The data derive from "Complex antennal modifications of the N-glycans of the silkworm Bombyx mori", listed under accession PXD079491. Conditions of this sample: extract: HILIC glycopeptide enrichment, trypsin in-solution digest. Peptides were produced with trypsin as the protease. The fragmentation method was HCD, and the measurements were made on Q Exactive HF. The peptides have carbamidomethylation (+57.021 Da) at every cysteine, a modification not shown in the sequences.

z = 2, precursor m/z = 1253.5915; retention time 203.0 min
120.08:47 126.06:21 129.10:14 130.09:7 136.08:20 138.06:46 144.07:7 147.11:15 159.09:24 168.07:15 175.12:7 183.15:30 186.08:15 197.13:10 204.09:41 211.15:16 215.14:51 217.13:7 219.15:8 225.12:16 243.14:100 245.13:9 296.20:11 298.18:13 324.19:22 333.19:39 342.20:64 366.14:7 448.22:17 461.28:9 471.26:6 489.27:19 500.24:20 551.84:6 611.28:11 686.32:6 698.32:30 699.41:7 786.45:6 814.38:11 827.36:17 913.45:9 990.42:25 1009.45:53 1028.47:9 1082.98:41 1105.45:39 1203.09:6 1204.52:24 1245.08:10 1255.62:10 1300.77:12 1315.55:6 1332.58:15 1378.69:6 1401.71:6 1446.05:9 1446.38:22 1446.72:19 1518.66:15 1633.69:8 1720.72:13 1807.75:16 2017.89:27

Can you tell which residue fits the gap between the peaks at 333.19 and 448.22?
Gap: 115.03 | Match: aspartate (D) | Residue mass: 115.03

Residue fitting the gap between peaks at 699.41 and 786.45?
Measured gap 87.04 versus residue mass 87.03: a match to serine (S).

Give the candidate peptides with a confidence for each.
ELVFPLSSDWQVDYESYDWK
Match confidence: confident

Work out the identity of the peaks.
mz,ion
120.08,immonium F
129.10,y1-H2O
130.09,y1-NH3
136.08,immonium Y
147.11,y1
159.09,immonium W
183.15,internal PL-CO
211.15,internal PL
215.14,a2
217.13,internal FP-CO
225.12,b2-H2O
243.14,b2
245.13,internal FP
298.18,internal PLS
324.19,b3-H2O
333.19,y2
342.20,b3
448.22,y3
461.28,a4
471.26,b4-H2O
489.27,b4
500.24,internal PLSSD
611.28,y4
686.32,internal PLSSDW
698.32,y5
699.41,b6
786.45,b7
827.36,y6
990.42,y7
1009.45,y16²⁺
1082.98,y17²⁺
1105.45,y8
1204.52,y9
1245.08,p-NH3²⁺
1315.55,y10-NH3
1332.58,y10
1401.71,b12
1518.66,y11
1633.69,y12
1720.72,y13
1807.75,y14
2017.89,y16

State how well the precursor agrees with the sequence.
The calculated value is m/z 1253.5761, and the resulting error is +12.3 ppm.

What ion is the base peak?
Ion: b2. m/z: 243.14. Corresponds to the first 2 residues (EL), charge 1+.